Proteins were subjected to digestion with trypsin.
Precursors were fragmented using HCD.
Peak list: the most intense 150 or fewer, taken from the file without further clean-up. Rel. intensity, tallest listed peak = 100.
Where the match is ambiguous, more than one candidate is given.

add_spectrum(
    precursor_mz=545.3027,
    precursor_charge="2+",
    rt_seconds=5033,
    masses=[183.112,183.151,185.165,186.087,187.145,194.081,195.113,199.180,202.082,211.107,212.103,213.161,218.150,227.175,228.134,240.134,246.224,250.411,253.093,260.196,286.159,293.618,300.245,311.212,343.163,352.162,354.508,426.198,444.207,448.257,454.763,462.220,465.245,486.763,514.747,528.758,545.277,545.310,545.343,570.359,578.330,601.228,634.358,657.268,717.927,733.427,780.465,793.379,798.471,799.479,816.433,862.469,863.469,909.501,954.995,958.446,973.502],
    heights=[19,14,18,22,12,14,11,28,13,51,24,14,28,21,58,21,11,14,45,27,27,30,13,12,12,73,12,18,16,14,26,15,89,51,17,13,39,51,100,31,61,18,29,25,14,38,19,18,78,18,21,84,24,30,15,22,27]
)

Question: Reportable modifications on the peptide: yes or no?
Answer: Yes, the peptide bears oxidation on M6.

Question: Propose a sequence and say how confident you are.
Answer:
  VQEVNM(+15.99)LLK - 99%

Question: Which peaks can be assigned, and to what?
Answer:
  211.107 b2-NH3
  228.134 b2
  260.196 y2
  343.163 int. EVN
  486.763 y8-H2O^2
  570.359 y5-CH4SO
  634.358 y5
  733.427 y6
  798.471 y7-CH4SO
  799.479 y7-CH4SO+i
  862.469 y7
  863.469 y7+i
  973.502 y8-NH3
Probable second peptide in the scan: DHVIIPPANNVEDAK (3+, m/z 544.62): y2 218.150, b2 253.093, b3 352.162, y4 462.220, b4 465.245, b5 578.330